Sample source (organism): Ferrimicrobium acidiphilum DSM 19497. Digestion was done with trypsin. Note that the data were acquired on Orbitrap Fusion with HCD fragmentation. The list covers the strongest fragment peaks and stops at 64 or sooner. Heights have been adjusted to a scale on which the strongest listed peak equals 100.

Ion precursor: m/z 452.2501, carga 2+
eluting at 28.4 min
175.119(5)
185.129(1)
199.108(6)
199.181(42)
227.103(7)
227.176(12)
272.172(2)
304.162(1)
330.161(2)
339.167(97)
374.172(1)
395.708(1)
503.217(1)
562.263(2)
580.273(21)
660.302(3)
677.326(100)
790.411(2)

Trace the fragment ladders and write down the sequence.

Precursor neutral mass is 902.486 Da (m/z 452.2501, charge state 2+).

The y ladder begins at 19.018 (water plus a proton) and is read from the C-terminus:
y1 175.119: +156.101 = R
y2 304.162: +129.043 = E
y4 580.273: +276.111 = possibly E + F (order not shown)
y5 677.326: +97.053 = P
y6 790.411: +113.085 = L/I
From the last y ion up to MH+: 113.08 = L/I

These steps get as far as LLP{276.111}ER, leaving the gaps open. Mass does not tell L from I, so L stands for either.

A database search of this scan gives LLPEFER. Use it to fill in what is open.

276.111: EF, 276.111 by calculation
The peptide's calculated mass is 902.486 Da.

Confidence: 0.99
Assigned peaks: 175.119 = y1, 199.108 = int(PE-CO), 199.181 = a2, 227.103 = int(PE), 227.176 = b2, 304.162 = y2, 330.161 = y5-H2O++, 339.167 = y5++, 374.172 = int(PEF), 395.708 = y6++, 503.217 = int(PEFE), 562.263 = y4-H2O, 580.273 = y4, 660.302 = y5-NH3, 677.326 = y5, 790.411 = y6